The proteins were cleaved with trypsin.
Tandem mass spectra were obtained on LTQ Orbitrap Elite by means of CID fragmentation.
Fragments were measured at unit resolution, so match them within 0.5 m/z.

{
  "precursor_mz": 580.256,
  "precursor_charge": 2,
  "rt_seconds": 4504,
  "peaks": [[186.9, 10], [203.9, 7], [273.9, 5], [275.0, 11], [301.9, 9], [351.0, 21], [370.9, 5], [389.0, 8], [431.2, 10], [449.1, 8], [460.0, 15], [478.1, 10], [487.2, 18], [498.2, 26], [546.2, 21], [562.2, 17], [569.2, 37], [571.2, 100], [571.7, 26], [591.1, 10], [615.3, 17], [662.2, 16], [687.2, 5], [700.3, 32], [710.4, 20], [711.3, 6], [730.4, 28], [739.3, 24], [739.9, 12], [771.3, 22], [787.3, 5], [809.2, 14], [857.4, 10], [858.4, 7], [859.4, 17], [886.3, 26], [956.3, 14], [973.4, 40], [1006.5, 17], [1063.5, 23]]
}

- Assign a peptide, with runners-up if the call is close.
  DASDAMAFFGK (99%)

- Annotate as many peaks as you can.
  {"186.9": "b2", "203.9": "y2", "273.9": "b3", "351.0": "y3", "370.9": "b4-H2O", "389.0": "b4", "460.0": "b5", "487.2": "y9²⁺", "498.2": "y4", "569.2": "y5", "571.2": "parent-H2O²⁺", "591.1": "b6", "662.2": "b7", "700.3": "y6", "771.3": "y7", "809.2": "b8", "886.3": "y8", "956.3": "b9", "973.4": "y9"}

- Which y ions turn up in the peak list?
  y2, y3, y4, y5, y6, y7, y8 and y9.

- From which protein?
  ATPase (BA011_01625, A0A1B1C4A2, Rhizobium leguminosarum), residues 76 to 86; number of other genes with the same peptide: 8.

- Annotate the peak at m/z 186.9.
  m/z 186.9: b2, the first 2 residues (DA), charge 1+.